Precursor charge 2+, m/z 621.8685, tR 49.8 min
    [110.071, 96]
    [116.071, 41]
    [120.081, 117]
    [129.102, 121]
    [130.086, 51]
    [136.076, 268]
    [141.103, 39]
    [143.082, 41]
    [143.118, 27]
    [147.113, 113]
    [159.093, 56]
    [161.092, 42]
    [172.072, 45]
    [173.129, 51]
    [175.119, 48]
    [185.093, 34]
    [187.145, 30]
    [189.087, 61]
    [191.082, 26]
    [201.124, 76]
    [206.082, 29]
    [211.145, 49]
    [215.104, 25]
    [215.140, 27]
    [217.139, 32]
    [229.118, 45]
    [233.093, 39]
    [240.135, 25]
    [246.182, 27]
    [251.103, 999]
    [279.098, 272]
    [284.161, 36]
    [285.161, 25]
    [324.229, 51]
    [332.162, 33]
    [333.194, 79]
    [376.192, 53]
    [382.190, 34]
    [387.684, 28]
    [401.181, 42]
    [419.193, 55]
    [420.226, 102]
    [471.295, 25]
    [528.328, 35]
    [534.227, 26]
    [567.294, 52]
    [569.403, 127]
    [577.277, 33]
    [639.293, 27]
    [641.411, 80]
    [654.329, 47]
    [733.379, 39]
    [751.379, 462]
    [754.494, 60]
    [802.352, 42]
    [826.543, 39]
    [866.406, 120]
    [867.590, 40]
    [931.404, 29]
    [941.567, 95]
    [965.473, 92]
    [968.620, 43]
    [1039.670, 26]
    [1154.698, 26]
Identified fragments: 147.11: y1 | 246.18: y2 | 569.40: y5 | 826.54: y8 | 941.57: y9 | 189.09: b2 | 129.10: y1-H2O | 130.09: y1-NH3 | 284.16: b3-H2O | 161.09: a2
Top hit: STIDSGIPLIVK [highly likely]
Modified residues: none; Molecular formula: C56H99N13O18; Monoisotopic mass: 1241.7231 Da; Precursor mass error: -0.5 ppm; Intensity explained: 14%; Cleavages seen: 6 of 11; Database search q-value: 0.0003; Species: Triticum aestivum; Measured neutral mass: 1241.722 Da
Likely interfering peptide: DYVDPSFSWK, charge 2, m/z 622.28; its peaks: 279.10: b2 | 333.19: y2 | 420.23: y3 | 567.29: y4 | 654.33: y5 | 751.38: y6 | 866.41: y7 | 965.47: y8

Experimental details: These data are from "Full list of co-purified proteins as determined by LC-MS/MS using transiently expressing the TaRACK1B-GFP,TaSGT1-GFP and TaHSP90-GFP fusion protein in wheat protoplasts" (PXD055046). The sample analysed here came from Triticum aestivum. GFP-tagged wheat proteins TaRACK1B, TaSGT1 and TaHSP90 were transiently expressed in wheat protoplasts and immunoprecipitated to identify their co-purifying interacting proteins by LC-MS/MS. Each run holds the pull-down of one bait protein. The sample: material: protoplasts; genotype: transient expression of TaSGT1-GFP; treatment: bait TaSGT1-GFP; time: 16 h after transfection; extract: immunoprecipitation eluate. Protein digestion was performed with trypsin. Fragmentation was carried out by HCD.